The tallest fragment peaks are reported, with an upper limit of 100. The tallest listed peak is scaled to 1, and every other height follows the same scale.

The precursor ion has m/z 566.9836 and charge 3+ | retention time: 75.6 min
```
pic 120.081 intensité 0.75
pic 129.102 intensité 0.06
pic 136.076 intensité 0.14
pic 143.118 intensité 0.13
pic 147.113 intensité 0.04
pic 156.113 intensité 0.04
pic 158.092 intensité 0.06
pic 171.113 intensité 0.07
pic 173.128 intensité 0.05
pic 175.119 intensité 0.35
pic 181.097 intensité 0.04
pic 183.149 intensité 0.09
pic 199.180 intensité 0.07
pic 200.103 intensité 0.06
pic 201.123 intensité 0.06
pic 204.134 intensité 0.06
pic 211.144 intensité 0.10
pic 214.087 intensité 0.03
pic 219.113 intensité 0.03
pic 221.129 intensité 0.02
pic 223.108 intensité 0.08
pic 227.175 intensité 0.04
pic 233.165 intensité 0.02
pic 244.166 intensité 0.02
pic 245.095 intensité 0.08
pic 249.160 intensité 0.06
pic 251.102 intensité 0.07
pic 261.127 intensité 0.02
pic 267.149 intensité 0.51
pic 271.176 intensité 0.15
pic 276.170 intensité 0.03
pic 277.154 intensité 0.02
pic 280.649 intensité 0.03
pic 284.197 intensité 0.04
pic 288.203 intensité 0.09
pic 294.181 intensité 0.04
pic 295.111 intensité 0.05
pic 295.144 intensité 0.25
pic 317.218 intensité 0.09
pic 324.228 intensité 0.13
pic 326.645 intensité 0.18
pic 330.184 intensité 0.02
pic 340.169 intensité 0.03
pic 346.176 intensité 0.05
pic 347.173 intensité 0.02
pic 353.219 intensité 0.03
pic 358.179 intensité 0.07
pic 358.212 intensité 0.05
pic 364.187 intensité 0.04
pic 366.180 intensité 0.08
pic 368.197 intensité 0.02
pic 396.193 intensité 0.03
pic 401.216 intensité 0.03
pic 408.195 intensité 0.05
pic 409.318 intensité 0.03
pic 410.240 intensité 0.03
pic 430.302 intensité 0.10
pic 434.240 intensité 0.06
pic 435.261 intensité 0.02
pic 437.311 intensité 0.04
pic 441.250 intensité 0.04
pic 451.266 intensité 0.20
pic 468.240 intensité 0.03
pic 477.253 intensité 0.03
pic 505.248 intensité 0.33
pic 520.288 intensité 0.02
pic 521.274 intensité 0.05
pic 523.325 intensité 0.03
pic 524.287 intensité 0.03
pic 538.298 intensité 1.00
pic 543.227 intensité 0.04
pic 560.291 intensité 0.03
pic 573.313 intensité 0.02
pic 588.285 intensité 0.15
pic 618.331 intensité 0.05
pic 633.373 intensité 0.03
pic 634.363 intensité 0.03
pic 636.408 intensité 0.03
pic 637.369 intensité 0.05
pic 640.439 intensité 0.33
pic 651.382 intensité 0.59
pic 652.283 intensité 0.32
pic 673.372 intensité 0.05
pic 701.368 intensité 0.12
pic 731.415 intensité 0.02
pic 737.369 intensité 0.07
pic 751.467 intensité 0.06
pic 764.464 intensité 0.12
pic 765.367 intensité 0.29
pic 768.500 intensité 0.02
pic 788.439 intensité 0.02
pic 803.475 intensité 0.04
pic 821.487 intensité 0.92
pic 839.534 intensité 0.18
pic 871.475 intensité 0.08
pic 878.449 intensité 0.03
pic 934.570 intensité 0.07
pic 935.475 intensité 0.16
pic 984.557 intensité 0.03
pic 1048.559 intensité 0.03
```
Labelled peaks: 175.119 y1; 288.203 y2; 451.266 y3; 538.298 y4; 651.382 y5; 764.464 y6; 821.487 y7; 934.570 y8; 245.095 b2; 358.179 b3; 505.248 b4; 652.283 b5; 765.367 b6; 878.449 b7; 935.475 b8; 1048.559 b9; 158.092 y1-NH3; 271.176 y2-NH3; 434.240 y3-NH3; 520.288 y4-H2O; 521.274 y4-NH3; 633.373 y5-H2O; 803.475 y7-H2O; 181.097 b2-CH4SO; 294.181 b3-CH4SO; 340.169 b3-H2O; 441.250 b4-CH4SO; 588.285 b5-CH4SO; 701.368 b6-CH4SO; 871.475 b8-CH4SO; 984.557 b9-CH4SO; 330.184 a3; 477.253 a4; 737.369 a6; 143.118 LG-CO internal; 171.113 LG internal; 173.128 LS-CO internal; 183.149 PL-CO internal; 199.180 LL-CO internal; 201.123 LS internal; 211.144 PL internal; 223.108 SY-CO internal; 227.175 LL internal; 249.160 YL-CO internal; 251.102 SY internal; 261.127 M(+15.99)L internal; 277.154 YL internal; 284.197 LLG internal; 295.111 FM(+15.99) internal; 346.176 LSY-H2O internal; 358.212 PLF internal; 364.187 LSY internal; 408.195 LFM(+15.99) internal; 618.331 PLFM(+15.99)L internal; 731.415 PLFM(+15.99)LL internal; 120.081 immonium F; 136.076 immonium Y
Proposed peptides: {"M(+15.99)PLFM(+15.99)LLGLLSYLR": 0.99}
Matched intensity: 72%
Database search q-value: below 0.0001
Precursor neutral mass: 1697.929 Da
Probably mixed in: FFAQPILLGK, 2+, precursor 567.34. Ions: 147.113 y1; 204.134 y2; 295.144 b2; 317.218 y3; 366.180 b3; 430.302 y4; 640.439 y6; 768.500 y7; 839.534 y8

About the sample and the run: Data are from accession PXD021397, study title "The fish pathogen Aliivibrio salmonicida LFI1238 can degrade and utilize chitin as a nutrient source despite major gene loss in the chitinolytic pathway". The sample comes from Aliivibrio salmonicida LFI1238. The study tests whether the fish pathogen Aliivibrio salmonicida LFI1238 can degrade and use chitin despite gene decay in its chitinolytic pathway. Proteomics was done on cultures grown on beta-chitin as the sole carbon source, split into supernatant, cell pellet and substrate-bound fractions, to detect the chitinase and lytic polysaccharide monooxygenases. Conditions of this sample: strain: LFI1238; medium: minimal medium with 1% beta-chitin as sole carbon source; time: mid-exponential phase. The proteins had been digested by trypsin. Fragmentation by HCD; spectra measured on Q Exactive.